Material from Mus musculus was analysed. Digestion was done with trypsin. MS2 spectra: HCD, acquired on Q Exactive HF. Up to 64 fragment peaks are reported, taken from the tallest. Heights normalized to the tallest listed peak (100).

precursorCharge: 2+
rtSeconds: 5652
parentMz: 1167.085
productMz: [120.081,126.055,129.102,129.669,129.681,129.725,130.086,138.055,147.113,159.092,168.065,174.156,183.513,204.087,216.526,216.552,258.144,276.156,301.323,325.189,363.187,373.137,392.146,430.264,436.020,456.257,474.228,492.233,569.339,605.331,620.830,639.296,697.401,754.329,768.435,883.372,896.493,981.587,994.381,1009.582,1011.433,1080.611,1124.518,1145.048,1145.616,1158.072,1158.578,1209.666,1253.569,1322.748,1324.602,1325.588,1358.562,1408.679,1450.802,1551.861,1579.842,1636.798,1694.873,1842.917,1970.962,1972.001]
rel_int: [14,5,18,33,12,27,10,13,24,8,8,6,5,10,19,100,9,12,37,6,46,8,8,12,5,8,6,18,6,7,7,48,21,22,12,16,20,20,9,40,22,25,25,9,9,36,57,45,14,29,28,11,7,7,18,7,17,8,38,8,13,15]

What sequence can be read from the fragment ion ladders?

The 2+ precursor at m/z 1167.085 corresponds to a neutral mass of 2332.155 Da.

For the y series, read from the C-terminus and start from water plus a proton (19.018):
y1 147.113: +128.095 = K
y2 276.156: +129.043 = E
y3 363.187: +87.031 = S
y4 492.233: +129.046 = E
y5 639.296: +147.063 = F
y6 754.329: +115.033 = D
y7 883.372: +129.043 = E
y8 1011.433: +128.061 = Q
y9 1124.518: +113.085 = L/I
y10 1253.569: +129.051 = E
y11 1324.602: +71.033 = A
y(n) 1636.798: +312.196 = a mass that would fit R + R
What remains between the final y ion and the whole peptide (MH+)? 696.36 = an unresolved gap

Here is the b series, read from the N-terminus and starting from a proton (1.007):
b(n) 456.257: +455.250 = an unresolved gap
b(n) 569.339: +113.082 = L/I
b(n) 697.401: +128.062 = Q
b(n) 768.435: +71.034 = A
b(n) 896.493: +128.058 = Q
b(n) 1009.582: +113.089 = L/I
b(n) 1080.611: +71.029 = A
b(n) 1209.666: +129.055 = E
b(n) 1322.748: +113.082 = L/I
b(n) 1450.802: +128.054 = Q
b(n) 1579.842: +129.040 = E
b(n) 1694.873: +115.031 = D

Combined: [gap 455.250]LQAQLAELQEDFESEK. These steps give only the mass of each gap. L = Leu or Ile.

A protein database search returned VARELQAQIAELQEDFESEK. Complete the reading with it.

455.250: VARE, 455.249 by calculation
Whole peptide: calculated 2332.155 Da, measured 2332.155.

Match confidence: high, 99%
Assigned peaks: 147.113: y1, 276.156: y2, 363.187: y3, 492.233: y4, 639.296: y5, 754.329: y6, 883.372: y7, 1011.433: y8, 1124.518: y9, 1253.569: y10, 1324.602: y11, 1636.798: y14, 456.257: b4, 569.339: b5, 697.401: b6, 768.435: b7, 896.493: b8, 1009.582: b9, 1080.611: b10, 1209.666: b11, 605.331: b11^2, 1322.748: b12, 1450.802: b13, 1579.842: b14, 1694.873: b15, 1970.962: b17, 129.102: y1-H2O, 130.086: y1-NH3, 258.144: y2-H2O, 474.228: y4-H2O, 994.381: y8-NH3, 981.587: a9, 1158.072: p-H2O^2, 1158.578: p-NH3^2, 373.137: internal QED, 392.146: internal EDF, 120.081: immonium F